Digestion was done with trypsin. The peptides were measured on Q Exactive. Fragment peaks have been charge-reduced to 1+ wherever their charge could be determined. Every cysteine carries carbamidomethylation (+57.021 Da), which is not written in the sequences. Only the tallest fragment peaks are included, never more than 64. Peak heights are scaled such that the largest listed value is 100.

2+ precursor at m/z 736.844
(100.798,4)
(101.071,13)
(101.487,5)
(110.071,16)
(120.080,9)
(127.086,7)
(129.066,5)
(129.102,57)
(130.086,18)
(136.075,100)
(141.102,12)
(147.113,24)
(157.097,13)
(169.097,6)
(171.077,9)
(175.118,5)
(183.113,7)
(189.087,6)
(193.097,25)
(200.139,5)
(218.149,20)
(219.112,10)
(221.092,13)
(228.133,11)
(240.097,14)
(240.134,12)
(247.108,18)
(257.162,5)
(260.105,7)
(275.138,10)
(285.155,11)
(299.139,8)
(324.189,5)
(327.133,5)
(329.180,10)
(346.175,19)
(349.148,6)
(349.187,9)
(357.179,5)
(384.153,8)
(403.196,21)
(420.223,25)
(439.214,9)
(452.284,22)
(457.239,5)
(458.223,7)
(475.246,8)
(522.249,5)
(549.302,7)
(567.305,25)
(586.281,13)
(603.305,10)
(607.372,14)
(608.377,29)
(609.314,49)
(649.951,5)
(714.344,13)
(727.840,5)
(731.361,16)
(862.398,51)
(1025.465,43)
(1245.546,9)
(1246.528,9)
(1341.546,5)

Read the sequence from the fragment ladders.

A precursor at m/z 736.844 with charge 2+ means a neutral mass of 1471.673 Da.

The y ions, taken from the C-terminus, build up from water plus a proton (19.018):
y1 147.113: +128.095 = K
y2 218.149: +71.036 = A
y4 475.246: +257.097 = a gap that could be A + W, or C(+57.02) + P, or E + Q
y5 603.305: +128.059 = Q
y6 731.361: +128.056 = Q
y7 862.398: +131.037 = M
y8 1025.465: +163.067 = Y
y10 1245.546: +220.081 = a gap that could be G + Y
Gap from the last y ion to MH+: 227.13 = a gap that could be A + R, or L/I + N, or Q + V

b series (read from the N-terminus; start 1.007, a proton):
b? 129.066: +128.059 = a gap that could be Q, or A + G
b? 228.133: +99.067 = V
b? 285.155: +57.022 = G

From b 285.155, y 1025.465 and the neutral mass: 163.07 = Y

These singly charged ions give only part of the sequence: {128.059}VGYYMQQ{257.097}AK.

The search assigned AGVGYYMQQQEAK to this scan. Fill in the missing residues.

128.059 = AG (calculated 128.059)
257.097 = QE (calculated 257.101)
Total: 1471.677 Da calculated, 1471.673 Da from the precursor.

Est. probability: 99%
Identified fragments:
mz,ion
101.071,a2
129.066,b2
129.102,y1-H2O
130.086,y1-NH3
136.075,imm(Y)
147.113,y1
157.097,internal-GV
193.097,internal-GY-CO
200.139,a3
218.149,y2
221.092,internal-GY
228.133,b3
260.105,internal-MQ
285.155,b4
299.139,internal-YY-CO
327.133,internal-YY
329.180,y3-H2O
357.179,y6-H2O²⁺
384.153,internal-GYY
457.239,y4-H2O
458.223,y4-NH3
475.246,y4
586.281,y5-NH3
603.305,y5
714.344,y6-NH3
727.840,parent-H2O²⁺
731.361,y6
862.398,y7
1025.465,y8
1245.546,y10